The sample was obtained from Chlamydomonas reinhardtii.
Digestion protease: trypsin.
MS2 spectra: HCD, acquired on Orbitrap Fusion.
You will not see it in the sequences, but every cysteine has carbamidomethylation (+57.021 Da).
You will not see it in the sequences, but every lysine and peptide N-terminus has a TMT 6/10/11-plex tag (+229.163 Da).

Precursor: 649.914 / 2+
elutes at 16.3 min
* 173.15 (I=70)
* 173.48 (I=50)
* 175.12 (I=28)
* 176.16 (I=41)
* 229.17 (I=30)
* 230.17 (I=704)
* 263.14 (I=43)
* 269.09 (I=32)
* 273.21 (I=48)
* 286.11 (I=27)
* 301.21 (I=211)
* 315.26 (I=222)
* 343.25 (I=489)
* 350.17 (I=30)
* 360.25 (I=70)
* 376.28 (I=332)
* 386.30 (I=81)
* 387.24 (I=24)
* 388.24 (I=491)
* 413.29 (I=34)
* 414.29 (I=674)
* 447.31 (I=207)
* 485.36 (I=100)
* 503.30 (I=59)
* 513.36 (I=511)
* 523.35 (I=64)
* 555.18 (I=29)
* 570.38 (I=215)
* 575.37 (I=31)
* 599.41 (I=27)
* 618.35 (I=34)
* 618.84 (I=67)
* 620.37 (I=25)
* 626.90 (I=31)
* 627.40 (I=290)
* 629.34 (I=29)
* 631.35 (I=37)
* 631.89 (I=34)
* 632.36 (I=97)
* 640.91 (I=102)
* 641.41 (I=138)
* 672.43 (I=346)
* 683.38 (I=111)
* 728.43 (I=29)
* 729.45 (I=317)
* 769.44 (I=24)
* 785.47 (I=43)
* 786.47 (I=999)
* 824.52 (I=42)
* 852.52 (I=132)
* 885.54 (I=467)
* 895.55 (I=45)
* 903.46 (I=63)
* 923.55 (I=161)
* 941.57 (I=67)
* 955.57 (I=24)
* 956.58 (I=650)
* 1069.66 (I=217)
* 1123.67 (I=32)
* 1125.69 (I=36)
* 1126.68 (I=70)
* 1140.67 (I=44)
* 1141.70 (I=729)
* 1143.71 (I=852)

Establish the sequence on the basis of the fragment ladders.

With m/z 649.914 and charge 2+, the precursor has a neutral mass of 1297.813 Da.

For the y series, read from the C-terminus and start from water plus a proton (19.018):
y1 376.28: +357.26 = K(+229.16)
y2 447.31: +71.03 = A
y3 575.37: +128.06 = Q
y4 672.43: +97.06 = P
y5 729.45: +57.02 = G
y6 786.47: +57.02 = G
y7 885.54: +99.07 = V
y8 956.58: +71.04 = A
From the final y ion to the whole peptide (MH+): 342.24 = L/I with the terminal +229.16

b series, N-terminal end first, starting from the mass of a proton (1.007):
b1 343.25: +342.24 = L/I with the terminal +229.16
b2 414.29: +71.04 = A
b3 513.36: +99.07 = V
b4 570.38: +57.02 = G
b5 627.40: +57.02 = G
b7 852.52: +225.12 = a gap that fits P + Q (order open)
b8 923.55: +71.03 = A
How far from the last b ion to MH+ minus water? 357.26 = K(+229.16)

The peptide matched here is LAVGGPQAK; its mass is calculated as 1297.812 Da. Caveat: nothing in these steps tells L from I.

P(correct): 99%
Labelled peaks: 230.17 is tag ion | 315.26 is a1+ | 343.25 is b1+ | 376.28 is y1+ | 386.30 is a2+ | 414.29 is b2+ | 447.31 is y2+ | 485.36 is a3+ | 513.36 is b3+ | 570.38 is b4+ | 575.37 is y3+ | 599.41 is a5+ | 627.40 is b5+ | 640.91 is precursor-H2O++ | 641.41 is precursor-NH3++ | 672.43 is y4+ | 729.45 is y5+ | 769.44 is y6-NH3+ | 786.47 is y6+ | 824.52 is a7+ | 852.52 is b7+ | 885.54 is y7+ | 895.55 is a8+ | 923.55 is b8+ | 956.58 is y8+